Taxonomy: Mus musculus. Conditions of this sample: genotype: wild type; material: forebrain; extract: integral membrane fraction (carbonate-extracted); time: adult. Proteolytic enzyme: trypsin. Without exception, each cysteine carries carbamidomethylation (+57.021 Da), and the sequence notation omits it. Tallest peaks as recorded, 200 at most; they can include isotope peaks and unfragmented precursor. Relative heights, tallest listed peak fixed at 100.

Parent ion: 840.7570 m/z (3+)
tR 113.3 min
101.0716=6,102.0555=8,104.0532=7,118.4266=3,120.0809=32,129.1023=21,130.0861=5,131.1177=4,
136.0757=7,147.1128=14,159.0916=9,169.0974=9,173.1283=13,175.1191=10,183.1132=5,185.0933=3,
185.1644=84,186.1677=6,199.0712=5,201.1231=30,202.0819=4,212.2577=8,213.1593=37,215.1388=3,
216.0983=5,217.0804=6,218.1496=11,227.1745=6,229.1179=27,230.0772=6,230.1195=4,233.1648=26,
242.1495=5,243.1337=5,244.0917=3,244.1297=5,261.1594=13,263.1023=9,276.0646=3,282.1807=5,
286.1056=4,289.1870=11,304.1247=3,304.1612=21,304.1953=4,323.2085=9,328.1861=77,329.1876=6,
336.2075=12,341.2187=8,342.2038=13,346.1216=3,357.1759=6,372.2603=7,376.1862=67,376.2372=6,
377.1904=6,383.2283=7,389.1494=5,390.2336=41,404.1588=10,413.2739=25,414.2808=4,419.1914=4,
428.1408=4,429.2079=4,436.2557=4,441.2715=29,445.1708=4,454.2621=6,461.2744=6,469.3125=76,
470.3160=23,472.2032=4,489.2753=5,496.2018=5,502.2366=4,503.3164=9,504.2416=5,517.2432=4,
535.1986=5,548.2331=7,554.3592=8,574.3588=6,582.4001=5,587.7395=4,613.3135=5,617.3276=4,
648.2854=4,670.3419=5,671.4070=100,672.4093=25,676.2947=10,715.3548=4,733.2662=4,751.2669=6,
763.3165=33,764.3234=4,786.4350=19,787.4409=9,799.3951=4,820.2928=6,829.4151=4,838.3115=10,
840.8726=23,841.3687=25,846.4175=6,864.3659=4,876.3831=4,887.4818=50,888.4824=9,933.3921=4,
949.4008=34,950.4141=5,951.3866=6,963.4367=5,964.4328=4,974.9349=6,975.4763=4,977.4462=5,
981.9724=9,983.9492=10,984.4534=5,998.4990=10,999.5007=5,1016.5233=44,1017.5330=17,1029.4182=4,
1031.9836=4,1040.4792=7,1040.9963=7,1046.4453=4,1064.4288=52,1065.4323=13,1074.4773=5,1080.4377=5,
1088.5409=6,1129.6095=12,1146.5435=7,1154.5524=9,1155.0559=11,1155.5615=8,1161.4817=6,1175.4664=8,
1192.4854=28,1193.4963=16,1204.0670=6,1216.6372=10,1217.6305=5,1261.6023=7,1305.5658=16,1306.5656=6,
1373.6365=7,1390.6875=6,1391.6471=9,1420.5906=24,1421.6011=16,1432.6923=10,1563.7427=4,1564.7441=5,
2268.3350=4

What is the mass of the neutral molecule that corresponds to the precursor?
M = (m/z − 1.00728) × 3 = 2519.249 Da.

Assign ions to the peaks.
147.1128 is y1, 218.1496 is y2, 289.1870 is y3, 390.2336 is y4, 503.3164 is y5, 574.3588 is y6, 671.4070 is y7, 336.2075 is y7^2, 786.4350 is y8, 887.4818 is y9, 1016.5233 is y10, 1129.6095 is y11, 1216.6372 is y12, 1563.7427 is y15, 846.4175 is y16^2, 983.9492 is y18^2, 1154.5524 is y21^2, 213.1593 is b2, 328.1861 is b3, 441.2715 is b4, 554.3592 is b5, 829.4151 is b7, 1088.5409 is b9, 1391.6471 is b12, 129.1023 is y1-H2O, 130.0861 is y1-NH3, 201.1231 is y2-NH3, 1031.9836 is y19-NH3^2, 1373.6365 is b12-H2O, 185.1644 is a2, 413.2739 is a4, 169.0974 is internal PA, 199.0712 is internal SE-H2O, 215.1388 is internal IT, 217.0804 is internal SE, 227.1745 is internal II, 229.1179 is internal DI, 243.1337 is internal LE, 244.1297 is internal DK, 276.0646 is internal CD, 282.1807 is internal PAI, 342.2038 is internal DII, 346.1216 is internal ETD, 383.2283 is internal PAIT, 389.1494 is internal ICD, 404.1588 is internal CDK, 454.2621 is internal PAITA, 517.2432 is internal ICDK, 535.1986 is internal CDKM, 102.0555 is Imm-E, 104.0532 is Imm-M, 186.1677 is a2+i, 230.1195 is internal DI+i, 329.1876 is b3+i, 414.2808 is a4+i, 672.4093 is y7+i, 787.4409 is y8+i, 888.4824 is y9+i, 984.4534 is y18^2+i, 1017.5330 is y10+i, 1155.0559 is y21^2+i, 1155.5615 is y21^2+2i, 1217.6305 is y12+i, 1564.7441 is y15+i

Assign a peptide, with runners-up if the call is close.
LVDIICDKMSESLETDPAITAAK
How sure: 0.99
Other possibilities: none close

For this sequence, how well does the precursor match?
The error is -0.3 ppm relative to the theoretical m/z of 840.7572.

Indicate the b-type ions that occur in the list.
b2, b3, b4, b5, b7, b9 and b12.

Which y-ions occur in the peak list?
y1, y2, y3, y4, y5, y6, y7, y8, y9, y10, y11, y12, y15, y16, y18 and y21.

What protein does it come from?
Ras-related protein Rab-3C (Rab3c, P62823), residues 187 to 209.